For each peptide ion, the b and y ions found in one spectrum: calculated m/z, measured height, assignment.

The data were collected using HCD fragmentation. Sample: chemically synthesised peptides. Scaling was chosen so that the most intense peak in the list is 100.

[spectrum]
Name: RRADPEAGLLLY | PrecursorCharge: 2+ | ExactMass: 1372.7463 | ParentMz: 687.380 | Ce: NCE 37
m/z	relative abundance (%)	ion
182.0812	14	y1
295.1652	16	y2
313.2095	14	b2
363.1881	14	b6++
384.2466	7	b3
398.7067	6	b7++
408.2493	1	y3
427.2174	74	b8++
483.7594	98	b9++
499.2736	100	b4
540.3015	57	b10++
596.8435	11	b11++
649.3920	1	y6
725.3689	3	b6
796.4060	1	b7
853.4275	15	b8
875.4873	5	y8
966.5115	15	b9
1079.5956	7	b10

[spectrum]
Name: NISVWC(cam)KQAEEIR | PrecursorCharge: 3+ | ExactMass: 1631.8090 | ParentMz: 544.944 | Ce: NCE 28
m/z	relative abundance (%)	ion
175.1190	2	y1
228.1343	14	b2
288.2030	6	y2
315.1663	2	b3
373.1956	1	y6++
414.2347	1	b4
417.2456	2	y3
437.2431	2	y7++
444.7234	1	b7++
508.7527	1	b8++
517.2584	7	y8++
546.2882	4	y4
600.3140	1	b5
610.2980	27	y9++
617.3253	6	y5
659.8323	10	y10++
703.3483	100	y11++
729.8559	1	b12++
745.3839	6	y6
759.8903	2	y12++
873.4789	4	y7
888.4396	1	b7
1016.4982	1	b8
1033.5095	3	y8
1219.5889	1	y9

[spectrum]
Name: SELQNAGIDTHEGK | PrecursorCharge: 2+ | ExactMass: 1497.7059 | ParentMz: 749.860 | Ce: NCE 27
m/z	relative abundance (%)	ion
147.1128	2	y1
204.1343	16	y2
217.0819	57	b2
330.1660	27	b3
333.1768	12	y3
458.2245	15	b4
470.2358	14	y4
521.2516	4	y10++
571.2834	25	y5
572.2675	10	b5
585.2809	23	y11++
641.8229	66	y12++
643.3046	21	b6
686.3104	38	y6
700.3260	4	b7
706.3442	3	y13++
799.3945	14	y7
813.4101	4	b8
856.4159	100	y8
927.4531	51	y9
928.4371	11	b9
1029.4847	1	b10
1041.4960	85	y10
1166.5437	4	b11
1169.5546	21	y11
1282.6385	8	y12
1295.5862	11	b12
1352.6077	2	b13

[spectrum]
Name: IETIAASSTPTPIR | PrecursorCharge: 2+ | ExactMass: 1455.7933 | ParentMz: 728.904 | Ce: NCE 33
m/z	relative abundance (%)	ion
175.1190	7	y1
243.1339	48	b2
344.1816	45	b3
385.2558	11	y3
457.2657	3	b4
528.3028	3	b5
557.3168	1	y11++
583.3562	36	y5
599.3399	2	b6
684.4039	18	y6
771.4359	29	y7
858.4680	68	y8
929.5051	79	y9
1000.5422	100	y10
1113.6262	20	y11
1214.6740	29	y12
1343.7166	3	y13

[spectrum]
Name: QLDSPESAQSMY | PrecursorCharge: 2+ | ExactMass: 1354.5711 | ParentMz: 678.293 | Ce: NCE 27
m/z	relative abundance (%)	ion
182.0812	100	y1
242.1499	13	b2
313.1216	36	y2
400.1537	18	y3
444.2089	14	b4
528.2123	8	y4
670.3043	26	b6
828.3734	30	b8
912.3768	16	y8
956.4319	29	b9
1043.4640	48	b10
1174.5045	10	b11